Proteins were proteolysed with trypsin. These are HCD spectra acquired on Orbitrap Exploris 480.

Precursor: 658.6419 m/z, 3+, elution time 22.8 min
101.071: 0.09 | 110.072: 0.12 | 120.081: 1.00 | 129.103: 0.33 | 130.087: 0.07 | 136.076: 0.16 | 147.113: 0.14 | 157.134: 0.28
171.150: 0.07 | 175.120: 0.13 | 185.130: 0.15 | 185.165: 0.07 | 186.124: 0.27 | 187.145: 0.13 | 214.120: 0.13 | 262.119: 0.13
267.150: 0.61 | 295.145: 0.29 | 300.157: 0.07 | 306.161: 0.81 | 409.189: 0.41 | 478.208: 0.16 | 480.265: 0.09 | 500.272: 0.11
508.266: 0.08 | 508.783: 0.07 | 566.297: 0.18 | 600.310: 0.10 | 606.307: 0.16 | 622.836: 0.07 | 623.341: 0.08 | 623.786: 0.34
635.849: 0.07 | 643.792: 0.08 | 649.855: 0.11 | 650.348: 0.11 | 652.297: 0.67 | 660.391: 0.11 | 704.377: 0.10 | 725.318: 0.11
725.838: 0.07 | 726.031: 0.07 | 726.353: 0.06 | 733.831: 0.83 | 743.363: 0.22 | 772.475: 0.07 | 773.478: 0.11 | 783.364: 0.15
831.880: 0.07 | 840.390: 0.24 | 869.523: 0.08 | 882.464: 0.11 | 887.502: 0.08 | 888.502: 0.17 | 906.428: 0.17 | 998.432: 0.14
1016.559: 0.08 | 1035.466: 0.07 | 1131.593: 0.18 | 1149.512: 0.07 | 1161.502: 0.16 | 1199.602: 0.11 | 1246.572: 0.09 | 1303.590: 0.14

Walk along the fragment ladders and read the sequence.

The precursor at m/z 658.6419, charge 3+, has a neutral mass of 1972.904 Da.

From the C-terminus, the y series, with water plus one proton (19.018) as its origin:
y1 175.120: +156.102 = R
y2 306.161: +131.041 = M
y4 478.208: +172.047 = tentatively D + G, order unknown
y5 606.307: +128.099 = K
y6 743.363: +137.056 = H
y7 906.428: +163.065 = Y
y8 1035.466: +129.038 = E
y9 1149.512: +114.046 = N
y10 1246.572: +97.060 = P
y11 1303.590: +57.018 = G
MH+ - last y ion: 670.32 = a gap that this step does not resolve

b-ion series, N-terminus onward, starting at 1.007 (a proton):
b2 295.145: +294.138 = possibly F + F
b3 409.189: +114.044 = N

Between the cleavages of b 409.189 and y 1303.590, by the precursor mass: 262.14 = tentatively V + Y, order unknown

Combined: <gap 294.138>N<gap 262.14>GPNEYHK<gap 172.047>MR. These steps give only the mass of each gap.

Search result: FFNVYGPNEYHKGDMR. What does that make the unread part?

294.138: FF, 294.137 by calculation
262.14: VY, 262.132 by calculation
172.047: GD, 172.048 by calculation
Peptide mass: 1972.889 Da (calculated).

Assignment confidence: 99%
Fragment ions: 110.07 -> immonium H, 120.08 -> immonium F, 136.08 -> immonium Y, 175.12 -> y1, 186.12 -> int. KG, 214.12 -> int. NV, 262.12 -> int. FN, 267.15 -> a2, 295.15 -> b2, 306.16 -> y2, 409.19 -> b3, 478.21 -> y4, 606.31 -> y5, 623.79 -> y10(2+), 643.79 -> y11-NH3(2+), 652.30 -> y11(2+), 725.32 -> y12-NH3(2+), 733.83 -> y12(2+), 743.36 -> y6, 783.36 -> y13(2+), 831.88 -> y14-NH3(2+), 840.39 -> y14(2+), 906.43 -> y7, 1035.47 -> y8, 1149.51 -> y9, 1246.57 -> y10, 1303.59 -> y11